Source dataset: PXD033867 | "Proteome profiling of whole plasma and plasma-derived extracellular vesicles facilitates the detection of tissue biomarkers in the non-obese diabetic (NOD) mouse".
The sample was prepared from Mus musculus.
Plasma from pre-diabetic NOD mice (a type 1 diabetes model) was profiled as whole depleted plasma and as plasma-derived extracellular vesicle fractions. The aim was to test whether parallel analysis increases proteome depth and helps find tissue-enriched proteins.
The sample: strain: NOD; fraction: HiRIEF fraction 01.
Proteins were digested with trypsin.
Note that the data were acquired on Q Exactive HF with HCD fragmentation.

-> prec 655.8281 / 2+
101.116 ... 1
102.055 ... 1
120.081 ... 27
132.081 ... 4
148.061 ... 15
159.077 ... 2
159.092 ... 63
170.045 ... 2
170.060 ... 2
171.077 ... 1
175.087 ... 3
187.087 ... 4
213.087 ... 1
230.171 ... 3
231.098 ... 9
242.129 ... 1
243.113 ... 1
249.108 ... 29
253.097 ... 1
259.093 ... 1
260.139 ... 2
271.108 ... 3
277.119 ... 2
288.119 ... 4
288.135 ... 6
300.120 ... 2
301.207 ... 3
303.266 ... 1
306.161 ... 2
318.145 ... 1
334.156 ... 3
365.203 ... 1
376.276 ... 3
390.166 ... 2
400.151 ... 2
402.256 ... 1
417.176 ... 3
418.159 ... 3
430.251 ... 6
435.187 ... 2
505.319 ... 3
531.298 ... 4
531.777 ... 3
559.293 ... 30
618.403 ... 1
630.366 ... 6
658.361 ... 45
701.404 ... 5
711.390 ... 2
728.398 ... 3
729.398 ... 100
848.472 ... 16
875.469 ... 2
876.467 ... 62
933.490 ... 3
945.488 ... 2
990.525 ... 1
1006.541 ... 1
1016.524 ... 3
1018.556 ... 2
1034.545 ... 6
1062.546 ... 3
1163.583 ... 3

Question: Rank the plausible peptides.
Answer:
  (+229.16)-AEEVAFWTE | 99%

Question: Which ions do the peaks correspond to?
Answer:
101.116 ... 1 none
102.055 ... 1 imm(E)
120.081 ... 27 imm(F)
132.081 ... 4 none
148.061 ... 15 y(1)
159.077 ... 2 none
159.092 ... 63 imm(W)
170.045 ... 2 none
170.060 ... 2 none
171.077 ... 1 none
175.087 ... 3 none
187.087 ... 4 none
213.087 ... 1 none
230.171 ... 3 cleaved tag
231.098 ... 9 y(2)-H2O
242.129 ... 1 none
243.113 ... 1 none
249.108 ... 29 y(2)
253.097 ... 1 none
259.093 ... 1 int EE
260.139 ... 2 int WT-CO
271.108 ... 3 none
277.119 ... 2 none
288.119 ... 4 none
288.135 ... 6 int WT
300.120 ... 2 none
301.207 ... 3 b(1)
303.266 ... 1 none
306.161 ... 2 int FW-CO
318.145 ... 1 none
334.156 ... 3 int FW
365.203 ... 1 none
376.276 ... 3 none
390.166 ... 2 none
400.151 ... 2 none
402.256 ... 1 a(2)
417.176 ... 3 y(3)-H2O
418.159 ... 3 none
430.251 ... 6 b(2)
435.187 ... 2 y(3)
505.319 ... 3 none
531.298 ... 4 a(3)
531.777 ... 3 none
559.293 ... 30 b(3)
618.403 ... 1 none
630.366 ... 6 a(4)
658.361 ... 45 b(4)
701.404 ... 5 a(5)
711.390 ... 2 b(5)-H2O
728.398 ... 3 none
729.398 ... 100 b(5)
848.472 ... 16 a(6)
875.469 ... 2 none
876.467 ... 62 b(6)
933.490 ... 3 none
945.488 ... 2 none
990.525 ... 1 none
1006.541 ... 1 none
1016.524 ... 3 none
1018.556 ... 2 none
1034.545 ... 6 a(7)
1062.546 ... 3 b(7)
1163.583 ... 3 b(8)

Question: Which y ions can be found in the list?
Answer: y1, y2 and y3.